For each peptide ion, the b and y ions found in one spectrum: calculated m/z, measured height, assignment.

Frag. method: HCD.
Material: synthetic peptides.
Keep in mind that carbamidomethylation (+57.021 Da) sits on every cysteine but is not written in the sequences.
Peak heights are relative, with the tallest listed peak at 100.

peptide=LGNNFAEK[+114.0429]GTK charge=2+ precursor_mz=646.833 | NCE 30
147.113 15 y1
171.113 11 b2
248.160 7 y2
285.156 17 b3
305.182 32 y3
399.199 12 b4
447.738 2 y7++
504.759 7 y8++
546.267 9 b5
547.320 27 y4
561.781 13 y9++
590.291 23 y10++
617.304 2 b6
676.362 29 y5
746.347 2 b7
747.400 100 y6
894.468 54 y7
988.485 4 b8
1008.511 28 y8
1122.554 9 y9
1179.575 16 y10

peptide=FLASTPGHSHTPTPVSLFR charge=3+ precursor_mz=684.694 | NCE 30
175.119 7 y1
261.160 60 b2
332.197 13 b3
359.716 10 y6++
522.303 6 y4
689.865 9 y12++
718.425 27 y6
766.902 89 y14++
809.405 1 b16++
817.426 14 y15++
819.472 5 y7
860.942 26 y16++
865.947 1 b17++
896.460 100 y17++
916.525 63 y8
953.003 10 y18++
1017.573 17 y9
1136.548 4 b11
1154.632 14 y10
1241.664 11 y11

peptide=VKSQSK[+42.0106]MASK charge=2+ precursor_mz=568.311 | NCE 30
147.113 10 y1
228.171 26 b2
234.145 10 y2
305.182 5 y3
315.203 3 b3
436.222 5 y4
518.776 59 y9++
606.328 5 y5
693.360 19 y6
821.419 12 y7
831.439 3 b7
902.476 3 b8
908.451 100 y8
989.508 2 b9

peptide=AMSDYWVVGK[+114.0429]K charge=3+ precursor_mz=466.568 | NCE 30
147.113 6 y1
203.085 14 b2
273.174 5 y4++
290.117 1 b3
389.251 19 y2
405.144 5 b4
415.748 1 y6++
446.272 69 y3
497.279 2 y7++
545.341 100 y4
568.207 6 b5
598.309 1 y9++
644.409 48 y5
754.286 10 b6
830.488 20 y6
853.355 3 b7
993.552 3 y7

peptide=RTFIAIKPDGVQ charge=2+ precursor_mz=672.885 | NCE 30
147.076 58 y1
246.145 7 y2
303.166 6 y3
405.224 2 b3
464.292 6 b8++
515.246 77 y5
518.309 16 b4
521.806 35 b9++
550.317 6 b10++
589.346 21 b5
599.851 38 b11++
643.341 29 y6
702.430 79 b6
756.425 4 y7
827.462 6 y8
830.525 100 b7
1042.604 13 b9
1087.615 2 y10
1099.626 4 b10
1198.694 9 b11

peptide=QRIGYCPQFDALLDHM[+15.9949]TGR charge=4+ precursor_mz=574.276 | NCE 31
175.119 9 y1
228.140 6 b4++
232.140 4 y2
285.167 13 b2
309.145 10 y5++
309.672 5 b5++
333.188 9 y3
389.687 14 b6++
398.251 5 b3
423.200 7 y7++
455.272 16 b4
479.742 11 y8++
480.223 15 y4
502.243 5 b8++
506.245 36 y13+++
515.261 22 y9++
559.589 1 y14+++
572.774 32 y10++
617.282 28 y5
618.336 100 b5
646.309 53 y11++
710.338 18 y12++
732.309 28 y6
758.864 45 y13++
778.366 69 b6
845.393 21 y7
958.477 7 y8
1003.478 5 b8
1029.515 6 y9
1144.542 4 y10
1291.610 7 y11

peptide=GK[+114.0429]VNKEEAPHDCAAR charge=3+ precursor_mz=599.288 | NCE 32
300.167 27 b2
365.158 39 y6++
399.235 18 b3
413.685 86 y7++
449.203 16 y8++
477.224 24 y4
513.278 14 b4
592.251 65 y5
642.294 43 y11++
699.315 40 y12++
729.310 49 y6
748.849 62 y13++
826.362 100 y7
897.400 23 y8
899.458 21 b7
970.495 50 b8

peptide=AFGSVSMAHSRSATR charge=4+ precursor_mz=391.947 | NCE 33
175.119 10 y1
219.113 4 b2
339.188 4 y6++
368.517 2 y10+++
407.718 8 y7++
434.236 4 y4
443.236 17 y8++
508.756 22 y9++
552.272 100 y10++
601.807 17 y11++
645.323 13 y12++
673.833 8 y13++

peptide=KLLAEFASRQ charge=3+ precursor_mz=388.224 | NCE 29
147.076 5 y1
231.127 4 y4++
242.186 3 b2
303.178 5 y2
304.661 7 y5++
355.270 10 b3
390.210 84 y3
426.307 26 b4
461.247 100 y4
555.350 43 b5
608.315 30 y5
702.419 15 b6
737.358 1 y6

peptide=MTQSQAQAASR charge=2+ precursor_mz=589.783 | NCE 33
175.119 10 y1
233.095 14 b2
262.151 17 y2
333.188 14 y3
404.225 32 y4
532.284 36 y5
603.321 55 y6
731.379 33 y7
818.411 100 y8
946.470 32 y9
1047.518 10 y10

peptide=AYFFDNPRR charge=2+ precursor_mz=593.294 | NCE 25
175.119 24 y1
235.108 16 b2
271.662 100 y4++
329.175 2 y5++
382.176 16 b3
402.709 4 y6++
428.273 6 y3
476.243 15 y7++
529.245 2 b4
542.316 50 y4
557.775 7 y8++
644.271 21 b5
657.343 4 y5
804.411 4 y6
951.480 3 y7
1011.468 16 b8

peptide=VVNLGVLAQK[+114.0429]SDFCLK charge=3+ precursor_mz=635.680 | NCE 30
147.113 25 y1
199.144 100 b2
260.197 20 y2
313.187 93 b3
420.228 41 y3
483.293 15 b5
506.250 9 y7++
567.296 36 y4
570.279 16 y8++
605.798 38 y9++
662.340 62 y10++
682.323 18 y5
711.874 23 y11++
740.385 75 y12++
769.355 87 y6
796.927 41 y13++
853.948 83 y14++
903.483 23 y15++
1011.493 71 y7
1139.551 46 y8
1210.589 86 y9
1323.673 56 y10
1479.762 12 y12

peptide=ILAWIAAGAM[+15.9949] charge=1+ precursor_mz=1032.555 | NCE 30
227.175 37 b2
237.090 52 y2
298.213 86 b3
436.186 66 y5
484.292 100 b4
549.270 31 y6
597.376 26 b5
668.413 18 b6
735.349 11 y7
796.472 12 b8

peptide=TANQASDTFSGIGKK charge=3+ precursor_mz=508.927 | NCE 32
147.113 14 y1
173.092 51 b2
251.671 4 y5++
275.208 8 y2
287.135 8 b3
295.187 12 y6++
332.229 37 y3
368.721 7 y7++
415.194 11 b4
419.245 12 y8++
445.313 11 y4
476.759 11 y9++
486.231 8 b5
502.335 42 y5
520.275 18 y10++
555.793 30 y11++
589.367 100 y6
619.822 9 y12++
676.844 26 y13++
688.290 7 b7
712.362 11 y14++
736.435 46 y7
789.337 11 b8
837.483 29 y8
952.510 20 y9
1039.542 46 y10
1110.579 45 y11